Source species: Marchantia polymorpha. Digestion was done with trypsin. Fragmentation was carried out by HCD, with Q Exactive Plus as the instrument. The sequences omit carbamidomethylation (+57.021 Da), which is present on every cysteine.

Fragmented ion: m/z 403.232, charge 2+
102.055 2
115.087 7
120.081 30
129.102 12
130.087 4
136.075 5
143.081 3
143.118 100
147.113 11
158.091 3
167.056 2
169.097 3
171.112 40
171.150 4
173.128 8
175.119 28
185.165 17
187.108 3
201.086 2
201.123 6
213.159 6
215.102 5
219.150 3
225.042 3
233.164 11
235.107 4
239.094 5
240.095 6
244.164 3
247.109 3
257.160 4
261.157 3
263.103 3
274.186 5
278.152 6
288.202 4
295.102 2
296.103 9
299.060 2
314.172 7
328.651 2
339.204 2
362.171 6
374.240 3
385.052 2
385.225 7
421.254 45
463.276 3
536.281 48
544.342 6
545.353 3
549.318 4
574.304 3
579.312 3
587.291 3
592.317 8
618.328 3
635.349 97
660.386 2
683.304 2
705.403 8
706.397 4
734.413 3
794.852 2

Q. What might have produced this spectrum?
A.
#1 AVVDFVR (near certain, 99%)

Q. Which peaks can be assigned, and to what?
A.
120.08: Imm-F
143.12: a2
158.09: y1-NH3
171.11: b2
175.12: y1
187.11: internal VD-CO
215.10: internal VD
235.11: internal DF-CO
257.16: y2-NH3
263.10: internal DF
274.19: y2
314.17: internal VVD
362.17: internal VDF
421.25: y3
536.28: y4
618.33: y5-NH3
635.35: y5
734.41: y6

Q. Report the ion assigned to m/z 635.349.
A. mz=635.349; ion=y5; description=the last 5 residues (VDFVR), charge 1+